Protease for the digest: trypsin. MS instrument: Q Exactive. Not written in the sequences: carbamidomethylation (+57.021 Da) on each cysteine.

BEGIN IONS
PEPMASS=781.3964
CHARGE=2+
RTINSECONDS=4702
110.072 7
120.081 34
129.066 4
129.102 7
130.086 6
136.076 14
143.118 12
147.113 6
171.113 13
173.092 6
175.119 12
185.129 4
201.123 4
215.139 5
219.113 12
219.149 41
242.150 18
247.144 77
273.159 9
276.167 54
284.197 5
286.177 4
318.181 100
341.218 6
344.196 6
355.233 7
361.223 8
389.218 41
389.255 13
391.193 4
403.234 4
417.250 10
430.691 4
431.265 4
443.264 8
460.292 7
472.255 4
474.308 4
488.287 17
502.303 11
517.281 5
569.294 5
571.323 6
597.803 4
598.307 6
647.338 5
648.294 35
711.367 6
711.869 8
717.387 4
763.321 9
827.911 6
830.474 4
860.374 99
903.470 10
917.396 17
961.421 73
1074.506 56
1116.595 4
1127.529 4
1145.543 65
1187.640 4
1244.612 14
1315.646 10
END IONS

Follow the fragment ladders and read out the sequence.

Precursor m/z = 781.3964, charge = 2+, neutral mass = 1560.778 Da.

For the y series, read from the C-terminus and start from water plus a proton (19.018):
y1 175.119: +156.101 = R
y2 276.167: +101.048 = T
y3 391.193: +115.026 = D
y5 648.294: +257.101 = a mass that would fit A + W, or C(+57.02) + P, or E + Q
y6 763.321: +115.027 = D
y7 860.374: +97.053 = P
y8 961.421: +101.047 = T
y9 1074.506: +113.085 = L/I
y10 1145.543: +71.037 = A
y11 1244.612: +99.069 = V
y12 1315.646: +71.034 = A
The whole peptide (MH+) lies 246.14 above the last y ion, matching a mass that would fit F + V

The b ladder begins at 1.007 (a proton) and is read from the N-terminus:
b2 247.144: +246.137 = a mass that would fit F + V
b3 318.181: +71.037 = A
b4 417.250: +99.069 = V
b5 488.287: +71.037 = A

These steps get as far as <246.137>AVALTPD<257.101>DTR, leaving the gaps open. L stands for leucine or isoleucine, which have the same mass.

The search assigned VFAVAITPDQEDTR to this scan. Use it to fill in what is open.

VF accounts for the 246.137 gap (calc. 246.137).
QE accounts for the 257.101 gap (calc. 257.101).
Its calculated mass is 1560.778 Da, and the precursor gives 1560.778.

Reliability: confident, 99%
Fragment ions:
| m/z | ion |
|---|---|
| 175.119 | y1 |
| 276.167 | y2 |
| 391.193 | y3 |
| 648.294 | y5 |
| 763.321 | y6 |
| 860.374 | y7 |
| 430.691 | y7++ |
| 961.421 | y8 |
| 1074.506 | y9 |
| 1145.543 | y10 |
| 1244.612 | y11 |
| 1315.646 | y12 |
| 247.144 | b2 |
| 318.181 | b3 |
| 417.250 | b4 |
| 488.287 | b5 |
| 1127.529 | y10-H2O |
| 219.149 | a2 |
| 389.255 | a4 |
| 460.292 | a5 |
| 143.118 | int. AV-CO |
| 171.113 | int. AV |
| 185.129 | int. AI |
| 215.139 | int. IT |
| 219.113 | int. FA |
| 242.150 | int. AVA |
| 284.197 | int. VAI |
| 286.177 | int. AIT |
| 355.233 | int. AVAI |
| 389.218 | int. FAVA |
| 120.081 | imm(F) |